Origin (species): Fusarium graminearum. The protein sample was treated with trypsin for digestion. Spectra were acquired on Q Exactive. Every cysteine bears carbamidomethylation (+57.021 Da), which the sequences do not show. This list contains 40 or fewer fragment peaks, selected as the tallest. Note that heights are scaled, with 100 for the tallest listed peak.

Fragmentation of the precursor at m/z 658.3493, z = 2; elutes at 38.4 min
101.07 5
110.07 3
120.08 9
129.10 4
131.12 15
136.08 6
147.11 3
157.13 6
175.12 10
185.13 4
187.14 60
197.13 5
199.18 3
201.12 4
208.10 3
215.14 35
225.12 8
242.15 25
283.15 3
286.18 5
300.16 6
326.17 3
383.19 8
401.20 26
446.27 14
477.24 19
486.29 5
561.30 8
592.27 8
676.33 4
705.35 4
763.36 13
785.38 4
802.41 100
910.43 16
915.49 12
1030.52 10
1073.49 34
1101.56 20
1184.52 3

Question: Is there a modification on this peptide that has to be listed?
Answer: None to report.

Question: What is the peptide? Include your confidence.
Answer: TLADIPLDSSQR
Estimated probability: 99%

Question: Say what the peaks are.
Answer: y(1) = 175.12; y(4) = 477.24; y(5) = 592.27; y(6) = 705.35; y(7) = 802.41; y(8) = 915.49; y(9) = 1030.52; y(10) = 1101.56; b(2) = 215.14; b(3) = 286.18; b(4) = 401.20; y(7)-NH3 = 785.38; b(2)-H2O = 197.13; b(4)-H2O = 383.19; a(2) = 187.14; LA-CO internal = 157.13; LA internal = 185.13; LAD internal = 300.16; DIP internal = 326.17; imm Q = 101.07

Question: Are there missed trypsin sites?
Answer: It has none.